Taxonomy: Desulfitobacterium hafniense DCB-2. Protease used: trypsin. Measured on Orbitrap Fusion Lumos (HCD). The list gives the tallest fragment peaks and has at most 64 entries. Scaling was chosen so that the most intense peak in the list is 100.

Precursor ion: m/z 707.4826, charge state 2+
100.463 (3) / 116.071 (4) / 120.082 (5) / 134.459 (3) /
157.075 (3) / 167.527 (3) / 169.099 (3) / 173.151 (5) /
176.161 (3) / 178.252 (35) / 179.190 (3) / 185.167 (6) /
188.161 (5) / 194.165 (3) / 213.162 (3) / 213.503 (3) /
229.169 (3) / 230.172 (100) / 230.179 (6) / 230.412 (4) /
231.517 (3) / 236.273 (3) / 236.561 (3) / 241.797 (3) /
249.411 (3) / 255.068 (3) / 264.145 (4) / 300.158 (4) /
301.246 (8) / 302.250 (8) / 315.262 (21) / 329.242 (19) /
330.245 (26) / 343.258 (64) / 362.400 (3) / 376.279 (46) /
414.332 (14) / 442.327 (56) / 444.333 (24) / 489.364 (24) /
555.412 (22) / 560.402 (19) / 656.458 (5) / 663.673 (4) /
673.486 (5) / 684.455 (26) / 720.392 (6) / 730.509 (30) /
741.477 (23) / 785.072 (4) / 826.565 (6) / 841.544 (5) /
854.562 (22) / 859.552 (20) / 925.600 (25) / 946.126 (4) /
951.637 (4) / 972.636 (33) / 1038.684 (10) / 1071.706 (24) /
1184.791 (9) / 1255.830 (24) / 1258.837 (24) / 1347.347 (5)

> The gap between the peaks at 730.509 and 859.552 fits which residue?
The observed gap, 129.043, agrees with the residue mass of glutamate (E), 129.043.

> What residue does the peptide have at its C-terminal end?
That is lysine (K).

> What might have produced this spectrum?
(tmt)-LVIEGLALK(tmt)
Match probability: 99%
Alternative assignments: none found

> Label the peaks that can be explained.
230.17  cleaved tag
343.26  b1
442.33  b2
376.28  y1
972.64  y7
730.51  y5
684.46  b4
925.60  b7
489.36  y2
1071.71  y8
741.48  b5
555.41  b3
854.56  b6
315.26  a1
859.55  y6
560.40  y3
414.33  a2
1038.68  b8
826.57  a6
185.17  internal-VI-CO
673.49  y4
656.46  y4-NH3
841.54  y6-H2O
300.16  internal-IEG
213.16  internal-VI

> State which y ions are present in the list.
y1, y2, y3, y4, y5, y6, y7 and y8.

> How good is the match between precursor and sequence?
Compared with the calculated m/z (707.4759), the error amounts to +9.5 ppm.